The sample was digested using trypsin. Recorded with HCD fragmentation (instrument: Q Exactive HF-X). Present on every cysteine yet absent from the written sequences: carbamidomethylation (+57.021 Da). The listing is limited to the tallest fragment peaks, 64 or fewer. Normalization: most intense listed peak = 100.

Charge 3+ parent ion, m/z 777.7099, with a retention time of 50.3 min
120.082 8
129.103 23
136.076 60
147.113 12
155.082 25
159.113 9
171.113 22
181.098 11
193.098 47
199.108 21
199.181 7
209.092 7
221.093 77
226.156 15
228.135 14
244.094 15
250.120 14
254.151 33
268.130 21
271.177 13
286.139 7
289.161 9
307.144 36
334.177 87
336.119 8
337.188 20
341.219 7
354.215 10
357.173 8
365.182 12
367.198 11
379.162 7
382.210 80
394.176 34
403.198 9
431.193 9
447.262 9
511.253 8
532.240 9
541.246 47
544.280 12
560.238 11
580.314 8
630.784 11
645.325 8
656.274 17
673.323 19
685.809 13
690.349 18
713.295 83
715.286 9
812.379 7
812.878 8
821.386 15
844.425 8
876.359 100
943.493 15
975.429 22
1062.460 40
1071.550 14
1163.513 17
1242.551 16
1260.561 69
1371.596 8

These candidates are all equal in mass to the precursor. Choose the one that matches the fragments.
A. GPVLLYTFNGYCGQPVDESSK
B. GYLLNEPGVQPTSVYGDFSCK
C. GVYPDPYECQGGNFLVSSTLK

Answer: B
The counts of b and y ions that match are 3 for A, 20 for B and 2 for C.

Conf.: very high, 99%
Peak assignments: 120.082 (immonium F) | 129.103 (y1-H2O) | 136.076 (immonium Y) | 147.113 (y1) | 155.082 (internal PG) | 171.113 (internal PT-CO) | 181.098 (internal PT-H2O) | 193.098 (a2) | 199.108 (internal PT) | 221.093 (b2) | 228.135 (internal LN) | 244.094 (internal NE) | 254.151 (internal PGV) | 268.130 (internal PTS-H2O) | 286.139 (internal PTS) | 307.144 (y2) | 334.177 (b3) | 336.119 (internal YGD) | 341.219 (internal LLN) | 382.210 (internal PGVQ) | 394.176 (y3) | 447.262 (b4) | 541.246 (y4) | 544.280 (b5-NH3) | 580.314 (internal PGVQPT) | 630.784 (y11++) | 656.274 (y5) | 673.323 (b6-NH3) | 685.809 (y12-H2O++) | 690.349 (b6) | 713.295 (y6) | 812.379 (y15-H2O++) | 812.878 (y15-NH3++) | 821.386 (y15++) | 844.425 (b8) | 876.359 (y7) | 943.493 (b9) | 975.429 (y8) | 1062.460 (y9) | 1071.550 (b10) | 1163.513 (y10) | 1242.551 (y11-H2O) | 1260.561 (y11) | 1371.596 (y12-NH3)